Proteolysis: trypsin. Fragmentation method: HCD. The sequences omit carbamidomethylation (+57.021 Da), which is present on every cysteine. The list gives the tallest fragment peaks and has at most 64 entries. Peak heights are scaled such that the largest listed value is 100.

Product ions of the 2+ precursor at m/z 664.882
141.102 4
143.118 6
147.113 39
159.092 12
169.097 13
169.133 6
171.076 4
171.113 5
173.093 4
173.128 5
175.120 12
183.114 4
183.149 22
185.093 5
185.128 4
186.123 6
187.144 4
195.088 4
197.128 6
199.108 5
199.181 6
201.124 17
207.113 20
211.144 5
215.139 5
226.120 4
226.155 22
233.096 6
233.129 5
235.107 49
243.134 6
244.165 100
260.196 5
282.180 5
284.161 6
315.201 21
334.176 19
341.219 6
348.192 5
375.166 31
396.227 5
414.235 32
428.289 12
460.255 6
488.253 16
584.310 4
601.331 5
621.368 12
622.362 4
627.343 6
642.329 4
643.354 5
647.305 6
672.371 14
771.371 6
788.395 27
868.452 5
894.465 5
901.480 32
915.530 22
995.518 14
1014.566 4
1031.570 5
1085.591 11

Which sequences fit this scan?
KGLDPYNILAPK (0.99)

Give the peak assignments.
244.17 y2; 147.11 y1; 901.48 b8; 414.24 b4; 375.17 int(PYN); 788.40 b7; 915.53 y8; 226.16 y2-H2O; 315.20 y3; 488.25 int(PYNI); 672.37 int(PYNILA); 169.10 b2-NH3; 428.29 y4; 1085.59 b10; 143.12 int(GL-CO); 186.12 b2; 771.37 b7-NH3; 341.22 int(NIL); 601.33 int(PYNIL); 171.11 int(GL); 282.18 b3-NH3; 396.23 b4-H2O; 185.13 int(LA); 1014.57 b9

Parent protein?
Cytochrome c oxidase subunit 5B, mitochondrial (ANKRD23, A0A3Q2HIK9), residues 54 to 65.

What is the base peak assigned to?
The m/z 244.165 peak is y2, meaning the last 2 residues (PK), charge 1+.